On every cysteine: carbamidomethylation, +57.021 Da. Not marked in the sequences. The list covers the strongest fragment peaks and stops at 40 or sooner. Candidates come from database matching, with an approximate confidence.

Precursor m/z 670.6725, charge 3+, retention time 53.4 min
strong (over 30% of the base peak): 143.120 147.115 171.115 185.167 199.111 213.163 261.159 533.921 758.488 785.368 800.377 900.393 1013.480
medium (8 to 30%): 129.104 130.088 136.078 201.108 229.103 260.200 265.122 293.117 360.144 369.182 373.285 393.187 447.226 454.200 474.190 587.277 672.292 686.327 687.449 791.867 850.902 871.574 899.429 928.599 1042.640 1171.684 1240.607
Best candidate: VLPTPMMNIIN(deam)GGSHADNK (prob. 0.99)
PTMs: deamidation on N11
Elemental formula: C85H140N24O28S2
Error: +12.2 ppm
Bonds covered: 11 of 18
Protein match: Enolase (eno, A0A2R7ZY60)
Residues: 141-159
Stretches of unproven order: V1-L2, P5-M6, N8-I9, G12-H15, A16-D17
Ion assignments:
y1-H2O 129.104
y1-NH3 130.088
y1 147.115
int(PT-CO) 171.115
a2 185.167
int(PT) 199.111
int(PM-CO) 201.108
b2 213.163
int(PM) 229.103
y2 261.159
int(PMM) 360.144
y8++ 393.187
y4 447.226
int(PMMN) 474.190
int(PMMNI) 587.277
int(PTPMMN) 672.292
y13++ 686.327
y8 785.368
y15-NH3++ 791.867
y15++ 800.377
y16++ 850.902
y17++ 899.429
y9 900.393
y10 1013.480
y12 1240.607

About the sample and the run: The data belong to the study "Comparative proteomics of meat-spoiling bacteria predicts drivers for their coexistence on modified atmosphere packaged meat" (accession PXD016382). Recorded for this sample: material: bacterial cells; medium: meat simulation medium; time: exponential growth phase. Proteolysis was carried out with trypsin. Which instrument and fragmentation? Q Exactive HF-X and HCD.